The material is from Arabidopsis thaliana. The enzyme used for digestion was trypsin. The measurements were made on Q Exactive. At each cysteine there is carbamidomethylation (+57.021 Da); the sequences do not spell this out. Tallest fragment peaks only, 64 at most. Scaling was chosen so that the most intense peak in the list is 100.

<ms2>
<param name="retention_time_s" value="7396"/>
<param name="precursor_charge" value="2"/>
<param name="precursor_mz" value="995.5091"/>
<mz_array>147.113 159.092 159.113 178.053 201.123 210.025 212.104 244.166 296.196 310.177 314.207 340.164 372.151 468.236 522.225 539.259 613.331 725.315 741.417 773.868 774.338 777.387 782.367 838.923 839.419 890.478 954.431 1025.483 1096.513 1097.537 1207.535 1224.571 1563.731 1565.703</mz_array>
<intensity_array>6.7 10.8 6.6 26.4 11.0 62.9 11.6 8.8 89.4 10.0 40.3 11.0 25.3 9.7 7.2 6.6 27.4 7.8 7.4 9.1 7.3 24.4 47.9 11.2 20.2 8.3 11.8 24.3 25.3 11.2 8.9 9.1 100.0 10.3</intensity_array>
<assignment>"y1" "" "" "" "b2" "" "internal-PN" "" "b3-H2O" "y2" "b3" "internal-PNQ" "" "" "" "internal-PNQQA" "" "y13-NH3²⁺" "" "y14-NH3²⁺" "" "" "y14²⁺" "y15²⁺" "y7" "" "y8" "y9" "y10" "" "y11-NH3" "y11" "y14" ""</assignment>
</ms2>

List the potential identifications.
LSLLPNQQAADEELSAYK
How sure: near certain, 99%

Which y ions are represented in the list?
y1, y2, y7, y8, y9, y10, y11, y14 and y15.

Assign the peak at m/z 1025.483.
Identity of m/z 1025.483: y9 - the last 9 residues (ADEELSAYK), charge 1+.

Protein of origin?
Potassium transporter 4 (POT4, Q9LD18), residues 112 to 129 (other genes whose proteins hold it: 3).

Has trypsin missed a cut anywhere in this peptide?
It has none.